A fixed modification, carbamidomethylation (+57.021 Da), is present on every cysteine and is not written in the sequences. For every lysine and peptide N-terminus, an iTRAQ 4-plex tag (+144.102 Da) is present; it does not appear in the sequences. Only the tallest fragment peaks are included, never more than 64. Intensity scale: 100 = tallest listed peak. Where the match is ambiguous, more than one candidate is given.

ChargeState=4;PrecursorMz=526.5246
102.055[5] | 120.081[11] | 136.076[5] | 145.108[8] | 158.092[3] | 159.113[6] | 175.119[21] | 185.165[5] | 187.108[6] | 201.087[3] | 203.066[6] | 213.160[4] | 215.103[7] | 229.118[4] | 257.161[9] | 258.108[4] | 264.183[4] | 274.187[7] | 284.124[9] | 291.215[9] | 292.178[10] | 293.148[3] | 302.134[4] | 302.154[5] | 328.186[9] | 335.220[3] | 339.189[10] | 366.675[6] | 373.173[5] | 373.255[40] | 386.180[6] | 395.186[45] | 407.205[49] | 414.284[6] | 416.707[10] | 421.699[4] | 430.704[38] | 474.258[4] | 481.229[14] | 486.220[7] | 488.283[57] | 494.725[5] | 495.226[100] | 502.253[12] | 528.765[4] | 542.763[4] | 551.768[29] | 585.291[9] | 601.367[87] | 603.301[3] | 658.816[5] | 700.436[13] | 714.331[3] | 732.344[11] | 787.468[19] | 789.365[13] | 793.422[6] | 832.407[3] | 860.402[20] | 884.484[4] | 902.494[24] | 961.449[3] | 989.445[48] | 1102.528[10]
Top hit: GHYTEGAELVDSVLDVVR (0.99)
Elemental formula: C89[13C]3H147N24[15N]O31
Calculated monoisotopic mass: 2102.0766 Da
Intensity explained: 86%
Bond coverage: 16 of 17
Precursor neutral mass: 2102.069 Da
Residues whose order the peaks leave open: G1-H2
Peak identities: 102.06 is imm. E; 136.08 is imm. Y; 145.11 is intact tag; 158.09 is y1-NH3+; 159.11 is int(SV-CO); 175.12 is y1+; 185.17 is int(LV-CO); 187.11 is int(SV); 201.09 is int(AE); 203.07 is int(DS); 213.16 is int(LV); 215.10 is int(VD); 229.12 is int(LD); 257.16 is y2-NH3+; 258.11 is int(EGA); 274.19 is y2+; 284.12 is int(VDS-H2O); 292.18 is y5-H2O++; 293.15 is b4-H2O++; 302.13 is int(VDS); 302.15 is b4++; 328.19 is int(LVD); 339.19 is b2+; 366.68 is b5++; 373.26 is y3+; 386.18 is b6-H2O++; 395.19 is b6++; 421.70 is b7-H2O++; 430.70 is b7++; 474.26 is a3+; 486.22 is b8-H2O++; 488.28 is y4+; 495.23 is b8++; 502.25 is b3+; 542.76 is b9-H2O++; 551.77 is b9++; 585.29 is b4-H2O+; 601.37 is y5+; 603.30 is b4+; 658.82 is b11++; 700.44 is y6+; 714.33 is b5-H2O+; 732.34 is b5+; 787.47 is y7+; 789.37 is b6+; 832.41 is a7+; 860.40 is b7+; 884.48 is y8-H2O+; 902.49 is y8+; 961.45 is a8+; 989.45 is b8+; 1102.53 is b9+

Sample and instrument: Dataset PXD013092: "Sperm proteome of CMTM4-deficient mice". Taxon: Mus musculus. Recorded for this sample: material: sperm; itraq mix: Cmtm4 knockout and wild type. Peptides were produced with trypsin as the protease. Recorded on Q Exactive.